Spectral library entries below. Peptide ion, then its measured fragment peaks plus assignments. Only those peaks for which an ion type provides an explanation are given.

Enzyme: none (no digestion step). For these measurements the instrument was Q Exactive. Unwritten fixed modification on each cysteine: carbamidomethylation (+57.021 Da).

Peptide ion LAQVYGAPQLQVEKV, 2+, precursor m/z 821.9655
157.134 16 a2
169.097 2 internal AP
185.129 21 b2
200.103 16 internal AQ
200.140 14 internal QV-CO
226.118 28 internal PQ
228.134 10 internal QV
246.182 17 y2
263.140 4 internal VY
285.191 2 a3
299.172 12 internal AQV
313.187 88 b3
339.203 17 internal PQL
341.219 3 internal LQV
357.213 8 y3-H2O
375.223 4 y3
384.261 3 a4
391.197 4 internal QVY
412.257 19 b4
462.234 3 internal AQVY
467.262 27 internal PQLQ
470.261 4 internal LQVE
474.292 11 y4
526.290 3 y10-NH3(2+)
566.331 19 internal PQLQV
584.344 4 y5-H2O
602.350 11 y5
703.379 4 b7
715.433 11 y6
720.897 8 y13-H2O(2+)
922.537 5 y8-H2O
940.547 100 y8
1011.586 16 y9
1050.596 4 y10-H2O
1068.606 66 y10
1231.671 84 y11
1330.735 27 y12
Confidence: 99%

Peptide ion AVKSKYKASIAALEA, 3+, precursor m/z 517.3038
143.118 39 a2
171.113 19 b2
201.087 100 y2-H2O
219.097 9 y2
254.150 5 internal ASI-H2O
256.166 6 internal IAA
272.160 7 internal ASI
299.208 5 b3
343.198 5 internal ASIA
344.229 3 internal KSK
386.240 10 b4
507.294 3 internal KSKY
514.334 3 b5
538.827 11 b10(2+)
565.341 10 b11-H2O(2+)
574.344 18 b11(2+)
600.860 10 b12-H2O(2+)
609.865 72 b12(2+)
659.388 6 b6-H2O
666.407 19 b13(2+)
677.398 6 b6
805.496 3 b7
876.533 12 b8
963.570 7 b9
1076.644 8 b10
1147.684 6 b11
1218.723 7 b12
Confidence: 99%